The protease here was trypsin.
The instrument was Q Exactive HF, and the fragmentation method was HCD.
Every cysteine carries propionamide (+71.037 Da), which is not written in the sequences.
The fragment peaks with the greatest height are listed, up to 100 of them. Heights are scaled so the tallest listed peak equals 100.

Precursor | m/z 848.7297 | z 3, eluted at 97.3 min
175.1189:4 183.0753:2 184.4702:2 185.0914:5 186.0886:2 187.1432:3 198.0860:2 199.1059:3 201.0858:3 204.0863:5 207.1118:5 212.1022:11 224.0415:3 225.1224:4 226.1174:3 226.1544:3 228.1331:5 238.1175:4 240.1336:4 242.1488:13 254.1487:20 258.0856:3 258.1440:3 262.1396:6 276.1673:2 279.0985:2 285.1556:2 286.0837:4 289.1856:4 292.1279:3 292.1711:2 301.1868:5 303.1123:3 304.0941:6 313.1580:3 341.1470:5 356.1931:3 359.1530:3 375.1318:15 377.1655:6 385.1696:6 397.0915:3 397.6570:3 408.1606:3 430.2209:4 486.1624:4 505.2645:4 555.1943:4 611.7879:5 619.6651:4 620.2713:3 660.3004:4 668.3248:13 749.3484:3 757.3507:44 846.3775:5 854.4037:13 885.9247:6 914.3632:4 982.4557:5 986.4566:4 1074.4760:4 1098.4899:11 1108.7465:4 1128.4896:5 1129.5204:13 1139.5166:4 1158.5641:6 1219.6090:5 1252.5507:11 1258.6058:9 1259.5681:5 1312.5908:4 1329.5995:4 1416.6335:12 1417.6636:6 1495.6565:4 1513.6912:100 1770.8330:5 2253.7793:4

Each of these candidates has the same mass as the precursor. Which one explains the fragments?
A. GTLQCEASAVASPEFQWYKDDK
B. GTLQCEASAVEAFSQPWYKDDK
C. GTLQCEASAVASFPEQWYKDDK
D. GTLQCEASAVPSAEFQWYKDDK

GTLQCEASAVPSAEFQWYKDDK, candidate D. b and y ions matched: 11 for A, 9 for B, 10 for C and 13 for D.

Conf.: firm
Peaks accounted for: 183.08 = EA-H2O internal | 185.09 = PS internal | 201.09 = EA internal | 240.13 = SAV-H2O internal | 242.15 = LQ internal | 254.15 = b3-H2O+ | 258.14 = SAV internal | 262.14 = y2+ | 286.08 = CE-H2O internal | 303.11 = QC internal | 304.09 = CE internal | 359.15 = y3-H2O+ | 375.13 = CEA internal | 377.17 = y3+ | 385.17 = PSAE internal | 505.26 = y4+ | 660.30 = PSAEFQ internal | 668.32 = y5+ | 757.35 = y12++ | 854.40 = y6+ | 885.92 = y15++ | 982.46 = y7+ | 1128.49 = y19-NH3++ | 1129.52 = y8+ | 1312.59 = y10-NH3+ | 1329.60 = y10+ | 1416.63 = y11+ | 1513.69 = y12+ | 1770.83 = y15+